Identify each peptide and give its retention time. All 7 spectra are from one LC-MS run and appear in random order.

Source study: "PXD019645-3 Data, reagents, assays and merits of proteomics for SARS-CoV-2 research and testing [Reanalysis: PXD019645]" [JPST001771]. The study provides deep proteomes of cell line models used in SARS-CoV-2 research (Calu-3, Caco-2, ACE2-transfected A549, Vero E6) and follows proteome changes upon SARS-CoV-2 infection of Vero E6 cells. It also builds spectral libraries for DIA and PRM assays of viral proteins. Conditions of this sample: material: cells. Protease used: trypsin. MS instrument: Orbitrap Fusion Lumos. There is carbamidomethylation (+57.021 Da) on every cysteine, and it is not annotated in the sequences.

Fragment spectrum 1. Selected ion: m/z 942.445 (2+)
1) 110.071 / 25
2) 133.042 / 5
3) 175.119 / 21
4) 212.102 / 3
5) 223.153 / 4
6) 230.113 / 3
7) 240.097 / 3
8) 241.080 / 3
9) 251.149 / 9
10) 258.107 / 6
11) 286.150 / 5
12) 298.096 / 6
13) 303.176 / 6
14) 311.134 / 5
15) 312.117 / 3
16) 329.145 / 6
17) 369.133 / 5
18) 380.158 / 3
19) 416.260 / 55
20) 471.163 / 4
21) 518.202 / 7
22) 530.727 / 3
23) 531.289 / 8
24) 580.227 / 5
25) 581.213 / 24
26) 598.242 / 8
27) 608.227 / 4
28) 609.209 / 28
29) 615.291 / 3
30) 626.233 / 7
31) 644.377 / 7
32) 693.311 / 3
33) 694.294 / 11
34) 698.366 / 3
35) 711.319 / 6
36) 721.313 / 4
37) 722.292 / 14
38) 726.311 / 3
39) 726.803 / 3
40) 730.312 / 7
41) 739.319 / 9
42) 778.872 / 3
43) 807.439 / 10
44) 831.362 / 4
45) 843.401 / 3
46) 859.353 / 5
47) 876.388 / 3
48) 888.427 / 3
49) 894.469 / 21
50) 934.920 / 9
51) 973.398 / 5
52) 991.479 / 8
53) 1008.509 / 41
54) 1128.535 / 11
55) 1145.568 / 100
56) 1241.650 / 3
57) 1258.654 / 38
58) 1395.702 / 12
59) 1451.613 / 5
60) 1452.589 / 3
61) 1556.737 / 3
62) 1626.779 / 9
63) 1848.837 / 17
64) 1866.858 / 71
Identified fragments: 175.119 is y1 +R, 303.176 is y2 +Q, 416.260 is y3 +L, 531.289 is y4 +D, 644.377 is y5 +L, 807.439 is y6 +Y, 894.469 is y7 +S, 1008.509 is y8 +N, 1145.568 is y9 +H, 1258.654 is y10 +L, 1395.702 is y11 +H, 698.366 is y11^2+, 1626.779 is y13 +AC, 258.107 is b2 +QE, 329.145 is b3 +A, 626.233 is b5 +CH, 739.319 is b6 +L, 876.388 is b7 +H, 286.150 is y2-17, 991.479 is y8-17, 1128.535 is y9-17, 240.097 is b2-18, 241.080 is b2-17, 311.134 is b3-18, 312.117 is b3-17, 471.163 is b4-18, 608.227 is b5-18, 609.209 is b5-17, 721.313 is b6-18, 722.292 is b6-17, 859.353 is b7-17, 973.398 is b8-17, 1451.613 is b12-17, 726.311 is b12-17^2+, 230.113 is a2, 598.242 is a5, 711.319 is a6, 223.153 is HL-28 internal, 251.149 is HL internal, 298.096 is CH internal, 369.133 is ACH internal, 110.071 is immonium H, 133.042 is immonium C(cam)
Likeliest peptide: QEACHLHNSYLDLQR, very high
tR = 6.3 min

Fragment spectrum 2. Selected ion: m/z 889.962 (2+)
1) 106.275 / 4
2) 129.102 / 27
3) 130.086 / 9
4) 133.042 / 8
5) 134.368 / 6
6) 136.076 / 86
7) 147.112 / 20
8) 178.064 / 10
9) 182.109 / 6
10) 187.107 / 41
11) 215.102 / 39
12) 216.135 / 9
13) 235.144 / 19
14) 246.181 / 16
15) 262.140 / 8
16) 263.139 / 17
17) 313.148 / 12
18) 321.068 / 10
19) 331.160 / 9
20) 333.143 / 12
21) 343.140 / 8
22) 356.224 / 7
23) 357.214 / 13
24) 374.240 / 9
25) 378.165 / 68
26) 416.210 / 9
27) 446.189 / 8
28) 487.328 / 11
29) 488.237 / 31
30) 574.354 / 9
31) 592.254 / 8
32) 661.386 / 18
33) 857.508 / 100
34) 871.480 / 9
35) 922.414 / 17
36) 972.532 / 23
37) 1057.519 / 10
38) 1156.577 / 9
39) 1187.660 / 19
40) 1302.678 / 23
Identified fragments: 147.112 is y1 +K, 246.181 is y2 +V, 374.240 is y3 +Q, 574.354 is y5 +SL, 661.386 is y6 +S, 857.508 is y8 +PV, 972.532 is y9 +D, 1187.660 is y11 +SK, 1302.678 is y12 +D, 215.102 is b2 +DV, 378.165 is b3 +Y, 592.254 is b5 +VD, 922.414 is b8 +SKD, 129.102 is y1-18, 130.086 is y1-17, 357.214 is y3-17, 187.107 is a2, 216.135 is SK internal, 235.144 is VY-28 internal, 263.139 is VY internal, 313.148 is DSK-18 internal, 331.160 is DSK internal, 416.210 is SSLQ internal, 446.189 is DSKD internal, 136.076 is immonium Y
Likeliest peptide: DVYVDSKDPVSSLQVK, very high
tR = 9.9 min

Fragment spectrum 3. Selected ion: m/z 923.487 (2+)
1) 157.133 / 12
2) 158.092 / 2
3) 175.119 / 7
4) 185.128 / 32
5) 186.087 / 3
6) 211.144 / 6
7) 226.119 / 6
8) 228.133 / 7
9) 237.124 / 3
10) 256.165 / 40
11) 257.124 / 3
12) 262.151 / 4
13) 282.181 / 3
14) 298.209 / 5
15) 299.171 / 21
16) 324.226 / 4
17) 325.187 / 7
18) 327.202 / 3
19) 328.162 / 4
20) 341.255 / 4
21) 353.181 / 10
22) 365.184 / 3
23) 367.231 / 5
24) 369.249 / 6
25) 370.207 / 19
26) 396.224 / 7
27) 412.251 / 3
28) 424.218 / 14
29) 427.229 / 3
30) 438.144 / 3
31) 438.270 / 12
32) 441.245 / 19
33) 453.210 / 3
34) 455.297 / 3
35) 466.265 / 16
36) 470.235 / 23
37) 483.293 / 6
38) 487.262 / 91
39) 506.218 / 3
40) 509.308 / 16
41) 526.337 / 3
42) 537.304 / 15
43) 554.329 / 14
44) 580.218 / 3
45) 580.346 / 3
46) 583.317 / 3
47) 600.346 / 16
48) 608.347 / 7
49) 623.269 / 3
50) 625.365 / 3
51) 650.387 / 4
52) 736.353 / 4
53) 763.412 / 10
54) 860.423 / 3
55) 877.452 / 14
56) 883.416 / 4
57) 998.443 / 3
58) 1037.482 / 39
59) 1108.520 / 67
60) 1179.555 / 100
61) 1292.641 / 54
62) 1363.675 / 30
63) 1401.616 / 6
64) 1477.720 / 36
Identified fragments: 175.119 is y1 +R, 262.151 is y2 +S, 487.262 is y4 +PQ, 600.346 is y5 +L, 763.412 is y6 +Y, 877.452 is y7 +N, 1037.482 is y8 +C, 1108.520 is y9 +A, 1179.555 is y10 +A, 1292.641 is y11 +L, 1363.675 is y12 +A, 1477.720 is y13 +N, 185.128 is b2 +IA, 256.165 is b3 +A, 369.249 is b4 +L, 483.293 is b5 +N, 554.329 is b6 +A, 158.092 is y1-17, 470.235 is y4-17, 583.317 is y5-17, 860.423 is y7-17, 466.265 is b5-17, 537.304 is b6-17, 650.387 is b7-17, 157.133 is a2, 341.255 is a4, 455.297 is a5, 526.337 is a6, 186.087 is NA internal, 211.144 is LP internal, 226.119 is PQ internal, 228.133 is LN internal, 299.171 is ALN internal, 327.202 is ALAA internal, 370.207 is AALN internal, 438.144 is CNY internal
Likeliest peptide: IAALNALAACNYLPQSR, very high
tR = 13.0 min

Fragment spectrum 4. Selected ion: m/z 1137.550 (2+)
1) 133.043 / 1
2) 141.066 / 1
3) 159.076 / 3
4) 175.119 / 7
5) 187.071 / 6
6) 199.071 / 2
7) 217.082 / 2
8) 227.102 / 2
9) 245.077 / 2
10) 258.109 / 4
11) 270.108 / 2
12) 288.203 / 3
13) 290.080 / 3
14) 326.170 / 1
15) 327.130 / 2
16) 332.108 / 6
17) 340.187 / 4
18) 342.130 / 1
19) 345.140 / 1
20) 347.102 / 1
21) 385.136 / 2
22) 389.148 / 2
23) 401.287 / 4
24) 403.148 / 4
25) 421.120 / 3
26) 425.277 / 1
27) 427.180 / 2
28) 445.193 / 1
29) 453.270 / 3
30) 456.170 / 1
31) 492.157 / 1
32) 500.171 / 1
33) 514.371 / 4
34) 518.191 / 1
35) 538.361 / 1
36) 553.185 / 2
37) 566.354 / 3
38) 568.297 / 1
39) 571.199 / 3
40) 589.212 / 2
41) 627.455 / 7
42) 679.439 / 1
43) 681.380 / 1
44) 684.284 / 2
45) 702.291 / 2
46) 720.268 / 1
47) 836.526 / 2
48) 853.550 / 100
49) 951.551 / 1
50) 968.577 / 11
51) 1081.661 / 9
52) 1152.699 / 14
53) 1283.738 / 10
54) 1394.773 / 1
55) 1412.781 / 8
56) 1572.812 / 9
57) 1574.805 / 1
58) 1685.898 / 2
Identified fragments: 175.119 is y1 +R, 288.203 is y2 +L, 401.287 is y3 +L, 514.371 is y4 +L, 627.455 is y5 +L, 853.550 is y7 +PE, 968.577 is y8 +D, 1081.661 is y9 +L, 1152.699 is y10 +A, 1283.738 is y11 +M, 1412.781 is y12 +E, 1572.812 is y13 +C, 1685.898 is y14 +L, 187.071 is b2 +GE, 258.109 is b3 +A, 345.140 is b4 +S, 589.212 is b6 +ED, 702.291 is b7 +L, 836.526 is y7-17, 951.551 is y8-17, 1394.773 is y12-18, 327.130 is b4-18, 456.170 is b5-18, 571.199 is b6-18, 684.284 is b7-18, 159.076 is a2, 199.071 is SE-18 internal, 217.082 is SE internal, 227.102 is PE internal, 245.077 is ED internal, 290.080 is CE internal, 326.170 is LDP internal, 332.108 is SED internal, 340.187 is PEL internal, 342.130 is DPE internal, 389.148 is DLC internal, 403.148 is ASED internal, 421.120 is CEM internal, 445.193 is SEDL internal, 453.270 is PELL internal, 492.157 is CEMA internal, 518.191 is EDLC internal, 566.354 is PELLL internal, 679.439 is PELLLL internal, 133.043 is immonium C(cam)
Likeliest peptide: GEASEDLCEMALDPELLLLR, very high
tR = 16.6 min

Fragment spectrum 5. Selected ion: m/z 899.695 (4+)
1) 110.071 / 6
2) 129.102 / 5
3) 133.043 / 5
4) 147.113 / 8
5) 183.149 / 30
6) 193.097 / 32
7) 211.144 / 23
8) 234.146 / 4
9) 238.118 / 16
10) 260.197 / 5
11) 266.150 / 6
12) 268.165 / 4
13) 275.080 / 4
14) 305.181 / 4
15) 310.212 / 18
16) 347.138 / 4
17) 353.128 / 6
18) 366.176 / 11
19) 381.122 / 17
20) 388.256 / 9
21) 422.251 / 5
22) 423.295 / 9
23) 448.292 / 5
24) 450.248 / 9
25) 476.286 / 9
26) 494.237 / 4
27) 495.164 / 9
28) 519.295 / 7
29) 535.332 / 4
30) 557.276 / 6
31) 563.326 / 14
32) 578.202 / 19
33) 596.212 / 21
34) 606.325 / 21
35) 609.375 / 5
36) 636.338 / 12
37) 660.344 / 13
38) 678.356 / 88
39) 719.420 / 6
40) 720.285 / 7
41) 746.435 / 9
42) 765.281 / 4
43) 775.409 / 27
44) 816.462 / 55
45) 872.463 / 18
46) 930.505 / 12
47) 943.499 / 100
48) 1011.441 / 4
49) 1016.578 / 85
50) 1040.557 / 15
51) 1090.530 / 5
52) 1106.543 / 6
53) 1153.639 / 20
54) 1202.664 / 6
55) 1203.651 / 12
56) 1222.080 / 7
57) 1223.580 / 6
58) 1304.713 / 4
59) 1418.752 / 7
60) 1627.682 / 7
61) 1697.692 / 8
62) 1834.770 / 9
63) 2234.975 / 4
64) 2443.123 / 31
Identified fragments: 147.113 is y1 +K, 260.197 is y2 +I, 388.256 is y4 +GA, 519.295 is y5 +M, 606.325 is y6 +S, 719.420 is y7 +L, 816.462 is y8 +P, 930.505 is y9 +N, 1090.530 is y10 +C, 1697.692 is y16, 1834.770 is y17 +H, 2443.123 is y22, 1222.080 is y22^2+, 450.248 is b4, 563.326 is b5 +L, 678.356 is b6 +D, 775.409 is b7 +P, 872.463 is b8 +P, 943.499 is b9 +A, 1040.557 is b10 +P, 1153.639 is b11 +L, 129.102 is y1-18, 660.344 is b6-18, 422.251 is a4, 535.332 is a5, 183.149 is PL-28 internal, 211.144 is PL internal, 266.150 is PPA internal, 275.080 is CN internal, 310.212 is PLV internal, 347.138 is SMGA internal, 366.176 is HLD internal, 423.295 is LPLV internal, 476.286 is PPAPL internal, 494.237 is QHLD internal, 557.276 is PLSMGA internal, 609.375 is PLVIW internal, 746.435 is PLVIWH internal, 110.071 is immonium H, 133.043 is immonium C(cam)
Likeliest peptide: ALQHLDPPAPLPLVIWHGMGDSCCNPLSMGAIK, very high
tR = 15.7 min

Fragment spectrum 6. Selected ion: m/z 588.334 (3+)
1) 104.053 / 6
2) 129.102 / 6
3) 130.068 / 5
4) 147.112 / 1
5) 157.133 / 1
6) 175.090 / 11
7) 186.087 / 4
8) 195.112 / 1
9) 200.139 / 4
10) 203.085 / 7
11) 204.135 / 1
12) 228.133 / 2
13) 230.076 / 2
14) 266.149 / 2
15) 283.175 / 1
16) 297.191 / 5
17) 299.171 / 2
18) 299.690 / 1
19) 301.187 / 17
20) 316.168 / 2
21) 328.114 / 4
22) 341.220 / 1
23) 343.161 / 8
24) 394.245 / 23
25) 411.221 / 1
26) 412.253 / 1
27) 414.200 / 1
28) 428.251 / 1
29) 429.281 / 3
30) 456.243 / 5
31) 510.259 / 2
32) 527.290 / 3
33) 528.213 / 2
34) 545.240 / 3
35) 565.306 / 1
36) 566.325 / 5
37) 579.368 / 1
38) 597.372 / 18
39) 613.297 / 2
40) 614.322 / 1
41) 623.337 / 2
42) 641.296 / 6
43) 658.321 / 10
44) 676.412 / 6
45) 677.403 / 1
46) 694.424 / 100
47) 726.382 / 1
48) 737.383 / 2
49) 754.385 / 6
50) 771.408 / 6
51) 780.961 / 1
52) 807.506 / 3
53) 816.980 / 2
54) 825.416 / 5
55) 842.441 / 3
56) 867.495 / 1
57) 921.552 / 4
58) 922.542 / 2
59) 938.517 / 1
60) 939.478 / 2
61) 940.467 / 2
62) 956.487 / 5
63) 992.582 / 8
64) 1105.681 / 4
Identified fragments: 147.112 is y1 +K, 204.135 is y2 +G, 301.187 is y3 +P, 429.281 is y4 +K, 597.372 is y6 +PA, 694.424 is y7 +P, 807.506 is y8 +L, 921.552 is y9 +N, 992.582 is y10 +A, 1105.681 is y11 +L, 780.961 is y15^2+, 203.085 is b2 +MA, 316.168 is b3 +L, 545.240 is b5 +DN, 658.321 is b6 +L, 771.408 is b7 +L, 842.441 is b8 +A, 956.487 is b9 +N, 129.102 is y1-18, 283.175 is y3-18, 412.253 is y4-17, 677.403 is y7-17, 528.213 is b5-17, 641.296 is b6-17, 754.385 is b7-17, 825.416 is b8-17, 175.090 is a2, 186.087 is AN internal, 195.112 is PP internal, 200.139 is AK internal, 228.133 is NL internal, 230.076 is DN internal, 266.149 is PPA internal, 297.191 is PAK internal, 299.171 is LAN internal, 341.220 is NLL internal, 343.161 is LDN internal, 394.245 is PPAK internal, 414.200 is ALDN internal, 456.243 is LDNL internal, 104.053 is immonium M
Likeliest peptide: MALDNLLANLPPAKPGK, very high
tR = 13.2 min

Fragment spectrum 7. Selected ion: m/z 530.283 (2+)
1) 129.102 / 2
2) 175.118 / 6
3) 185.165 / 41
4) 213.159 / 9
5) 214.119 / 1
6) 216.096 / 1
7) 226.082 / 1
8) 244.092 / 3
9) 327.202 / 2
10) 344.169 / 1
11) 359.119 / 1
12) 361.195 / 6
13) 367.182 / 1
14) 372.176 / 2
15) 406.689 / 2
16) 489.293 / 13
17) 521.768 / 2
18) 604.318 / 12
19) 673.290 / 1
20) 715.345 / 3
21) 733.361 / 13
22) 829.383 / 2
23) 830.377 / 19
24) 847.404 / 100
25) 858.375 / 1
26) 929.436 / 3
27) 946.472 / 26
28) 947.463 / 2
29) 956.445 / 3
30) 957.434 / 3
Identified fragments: 175.118 is y1 +R, 361.195 is y2 +W, 489.293 is y3 +K, 604.318 is y4 +D, 733.361 is y5 +E, 367.182 is y5^2+, 847.404 is y6 +N, 946.472 is y7 +V, 213.159 is b2 +LV, 327.202 is b3 +N, 344.169 is y2-17, 715.345 is y5-18, 830.377 is y6-17, 185.165 is a2, 521.768 is precursor-17^2+, 214.119 is VN internal, 216.096 is NE-28 internal, 226.082 is NE-18 internal, 244.092 is NE internal, 359.119 is NED internal
Likeliest peptide: LVNEDKWR, very high
tR = 4.7 min